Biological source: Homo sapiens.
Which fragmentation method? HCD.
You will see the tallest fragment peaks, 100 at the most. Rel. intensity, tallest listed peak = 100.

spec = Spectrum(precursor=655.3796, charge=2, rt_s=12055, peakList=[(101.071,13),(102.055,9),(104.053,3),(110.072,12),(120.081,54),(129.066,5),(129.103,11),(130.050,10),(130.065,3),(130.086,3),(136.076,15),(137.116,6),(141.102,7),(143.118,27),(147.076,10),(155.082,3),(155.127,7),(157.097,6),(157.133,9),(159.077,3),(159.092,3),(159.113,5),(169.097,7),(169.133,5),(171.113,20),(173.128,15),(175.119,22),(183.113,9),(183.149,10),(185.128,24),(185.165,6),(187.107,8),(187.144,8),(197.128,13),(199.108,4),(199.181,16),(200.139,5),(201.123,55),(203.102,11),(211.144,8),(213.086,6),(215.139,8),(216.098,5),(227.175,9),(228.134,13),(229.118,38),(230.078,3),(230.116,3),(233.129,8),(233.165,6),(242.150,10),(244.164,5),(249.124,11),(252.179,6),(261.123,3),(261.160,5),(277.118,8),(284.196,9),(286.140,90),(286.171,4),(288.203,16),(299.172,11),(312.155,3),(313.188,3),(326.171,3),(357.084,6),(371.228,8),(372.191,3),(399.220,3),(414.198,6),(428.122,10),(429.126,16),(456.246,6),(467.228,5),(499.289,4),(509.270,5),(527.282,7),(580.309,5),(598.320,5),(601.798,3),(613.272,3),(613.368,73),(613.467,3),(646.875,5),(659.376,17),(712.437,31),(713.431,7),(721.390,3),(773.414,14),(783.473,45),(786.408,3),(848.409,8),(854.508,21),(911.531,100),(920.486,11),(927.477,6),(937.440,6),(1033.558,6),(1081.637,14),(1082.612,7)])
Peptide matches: {"DLGLGAAVPVELR": "99%"}
Modifications: none
Matched intensity: 56%
Backbone bonds with an ion: 9 of 12
Residues the ladder does not order: D1-L2, P9-E11
Matched peaks: 101.071 is internal GA-CO; 102.055 is E immonium; 129.066 is internal GA; 143.118 is internal LG-CO; 169.133 is internal VP-CO; 171.113 is internal LG; 175.119 is y1; 197.128 is internal VP; 201.123 is a2; 228.134 is internal GLG; 229.118 is b2; 242.150 is internal LGA; 284.196 is internal LGL; 286.140 is b3; 288.203 is y2; 299.172 is internal GLGA; 313.188 is internal LGAA; 326.171 is internal PVE; 371.228 is a4; 399.220 is b4; 456.246 is b5; 499.289 is y4-NH3; 509.270 is b6-H2O; 527.282 is b6; 580.309 is b7-H2O; 598.320 is b7; 613.368 is y5; 712.437 is y6; 783.473 is y7; 854.508 is y8; 911.531 is y9; 1081.637 is y11